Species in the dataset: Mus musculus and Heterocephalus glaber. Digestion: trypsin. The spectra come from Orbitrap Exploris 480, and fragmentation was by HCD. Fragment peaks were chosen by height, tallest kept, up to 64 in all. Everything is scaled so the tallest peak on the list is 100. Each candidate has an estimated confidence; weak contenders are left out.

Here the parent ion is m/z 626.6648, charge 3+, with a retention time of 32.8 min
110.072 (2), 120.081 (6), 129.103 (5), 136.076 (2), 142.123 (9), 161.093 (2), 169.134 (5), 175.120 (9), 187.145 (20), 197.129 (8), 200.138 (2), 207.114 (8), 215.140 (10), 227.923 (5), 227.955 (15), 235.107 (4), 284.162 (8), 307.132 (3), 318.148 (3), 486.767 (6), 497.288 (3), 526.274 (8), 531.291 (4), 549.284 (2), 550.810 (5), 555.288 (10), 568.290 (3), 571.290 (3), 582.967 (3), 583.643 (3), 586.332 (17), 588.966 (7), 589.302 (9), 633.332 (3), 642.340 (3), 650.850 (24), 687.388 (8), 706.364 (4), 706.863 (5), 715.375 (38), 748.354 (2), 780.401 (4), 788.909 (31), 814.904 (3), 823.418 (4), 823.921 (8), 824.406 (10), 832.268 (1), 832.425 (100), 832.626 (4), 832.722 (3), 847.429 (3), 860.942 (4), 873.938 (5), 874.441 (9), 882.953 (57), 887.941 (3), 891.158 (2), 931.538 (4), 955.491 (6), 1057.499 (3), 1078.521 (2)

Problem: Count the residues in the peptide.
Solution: Length: 16 residues.

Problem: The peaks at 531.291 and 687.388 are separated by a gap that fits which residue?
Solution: A gap of 156.097 fits arginine (R), residue mass 156.101.

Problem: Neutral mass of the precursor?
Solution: That works out to 1876.973 Da: (m/z − 1.00728) × 3.

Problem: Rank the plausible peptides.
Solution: ITSFEEAKGLDRINER
Match confidence: confident

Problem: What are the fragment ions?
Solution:
120.081  immonium F
175.120  y1
187.145  a2
197.129  b2-18
200.138  internal AK
207.114  internal SF-28
215.140  b2
235.107  internal SF
284.162  b3-18
486.767  y8^2+
526.274  y13^3+
531.291  y4
550.810  y9^2+
555.288  y14^3+
586.332  y10^2+
588.966  y15^3+
589.302  y15^3+ M+1
642.340  y11-17^2+
650.850  y11^2+
687.388  y5
706.364  y12-18^2+
706.863  y12-17^2+
715.375  y12^2+
780.401  y13-17^2+
788.909  y13^2+
823.418  y14-18^2+
823.921  y14-17^2+
832.425  y14^2+
873.938  y15-18^2+
874.441  y15-17^2+
882.953  y15^2+
955.491  y8-17